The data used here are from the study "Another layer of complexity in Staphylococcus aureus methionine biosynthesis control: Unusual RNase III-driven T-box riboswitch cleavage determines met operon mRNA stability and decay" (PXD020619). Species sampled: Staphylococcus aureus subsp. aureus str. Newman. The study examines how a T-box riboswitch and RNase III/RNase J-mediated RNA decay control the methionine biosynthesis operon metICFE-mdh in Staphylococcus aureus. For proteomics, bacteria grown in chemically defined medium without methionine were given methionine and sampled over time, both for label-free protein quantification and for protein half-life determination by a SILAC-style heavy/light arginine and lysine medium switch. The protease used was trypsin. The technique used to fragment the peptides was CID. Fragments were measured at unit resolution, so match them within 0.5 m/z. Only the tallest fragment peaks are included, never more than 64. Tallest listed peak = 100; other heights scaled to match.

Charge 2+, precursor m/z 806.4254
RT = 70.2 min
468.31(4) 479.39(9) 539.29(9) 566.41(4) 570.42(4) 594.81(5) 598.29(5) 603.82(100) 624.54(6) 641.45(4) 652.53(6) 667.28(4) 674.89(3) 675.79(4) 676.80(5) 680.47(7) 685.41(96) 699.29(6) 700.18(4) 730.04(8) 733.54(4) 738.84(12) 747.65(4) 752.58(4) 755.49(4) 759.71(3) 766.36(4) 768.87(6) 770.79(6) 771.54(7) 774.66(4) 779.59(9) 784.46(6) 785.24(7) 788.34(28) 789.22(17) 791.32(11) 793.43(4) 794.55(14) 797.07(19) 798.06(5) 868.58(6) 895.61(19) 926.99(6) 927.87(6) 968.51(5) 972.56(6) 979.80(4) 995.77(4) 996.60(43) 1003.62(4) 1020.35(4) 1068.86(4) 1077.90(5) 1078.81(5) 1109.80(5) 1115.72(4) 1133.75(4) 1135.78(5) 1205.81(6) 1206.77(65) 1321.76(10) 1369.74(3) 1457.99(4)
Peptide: EIYPITTNNSPNLK(+8.01)
Assignment confidence: confident
Mods: a heavy SILAC label on K14
Chemical formula: C65[13C]6H114N16[15N]2O24
Monoisotopic mass: 1610.8395 Da
Precursor error: -2.0 ppm
Share of listed intensity explained: 54%
Bond coverage: 9 of 13
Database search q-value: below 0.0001
Neutral mass: 1610.836 Da
Residues the ladder does not order: E1-I2, P11-K14
Ion assignments: 479.39 is y4+; 566.41 is y5+; 603.82 is y11++; 680.47 is y6+; 685.41 is y12++; 794.55 is y7+; 895.61 is y8+; 996.60 is y9+; 1109.80 is y10+; 1115.72 is b10-H2O+; 1133.75 is b10+; 1206.77 is y11+; 1369.74 is y12+